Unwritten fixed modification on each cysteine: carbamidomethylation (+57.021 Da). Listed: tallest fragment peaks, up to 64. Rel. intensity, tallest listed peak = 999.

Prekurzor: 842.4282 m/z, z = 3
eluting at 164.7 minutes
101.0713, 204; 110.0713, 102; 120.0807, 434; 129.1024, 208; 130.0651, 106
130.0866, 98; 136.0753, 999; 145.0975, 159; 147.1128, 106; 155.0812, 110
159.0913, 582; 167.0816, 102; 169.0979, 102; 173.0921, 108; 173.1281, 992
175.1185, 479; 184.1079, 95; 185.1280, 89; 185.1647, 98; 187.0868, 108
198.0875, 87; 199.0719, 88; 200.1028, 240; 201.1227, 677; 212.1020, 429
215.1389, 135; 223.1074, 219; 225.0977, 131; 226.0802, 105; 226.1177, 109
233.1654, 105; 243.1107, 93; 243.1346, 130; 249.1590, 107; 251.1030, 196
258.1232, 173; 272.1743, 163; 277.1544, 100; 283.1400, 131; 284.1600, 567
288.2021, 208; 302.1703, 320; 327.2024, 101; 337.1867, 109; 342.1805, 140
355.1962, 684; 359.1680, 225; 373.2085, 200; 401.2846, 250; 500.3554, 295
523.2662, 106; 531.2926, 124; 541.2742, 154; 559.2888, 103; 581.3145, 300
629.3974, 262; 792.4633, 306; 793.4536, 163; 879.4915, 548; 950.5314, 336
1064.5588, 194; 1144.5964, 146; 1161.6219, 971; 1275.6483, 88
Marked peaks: 175.1185 = y1 +R, 288.2021 = y2 +L, 401.2846 = y3 +L, 500.3554 = y4 +V, 629.3974 = y5 +E, 792.4633 = y6 +Y, 879.4915 = y7 +S, 950.5314 = y8 +A, 1064.5588 = y9 +N, 1161.6219 = y10 +P, 581.3145 = y10^2, 201.1227 = b2 +SL, 302.1703 = b3 +T, 373.2085 = b4 +A, 559.2888 = b5 +W, 1144.5964 = y10-NH3, 284.1600 = b3-H2O, 355.1962 = b4-H2O, 541.2742 = b5-H2O, 173.1281 = a2, 531.2926 = a5, 145.0975 = internal-TA-CO, 155.0812 = internal-TA-H2O, 173.0921 = internal-TA, 184.1079 = internal-NP-CO, 200.1028 = internal-AQ, 212.1020 = internal-NP, 215.1389 = internal-LT, 223.1074 = internal-SY-CO, 243.1346 = internal-IE, 251.1030 = internal-SY, 258.1232 = internal-AW, 283.1400 = internal-PNA, 359.1680 = internal-TAW, 101.0713 = imm. Q, 136.0753 = imm. Y, 159.0913 = imm. W
Candidate peptides:
- SLTAWIESYAQNPNASYEVLLR: 99%
Formula: C114H173N29O36
Error: +1.2 ppm
Explained intensity: 79%
Bonds covered: 14 of 21
Order not fixed by the main ion series: S1-L2, I6-N12

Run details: Proteins were cut into peptides with trypsin. The measurements used Q Exactive as the mass spectrometer and HCD for fragmentation.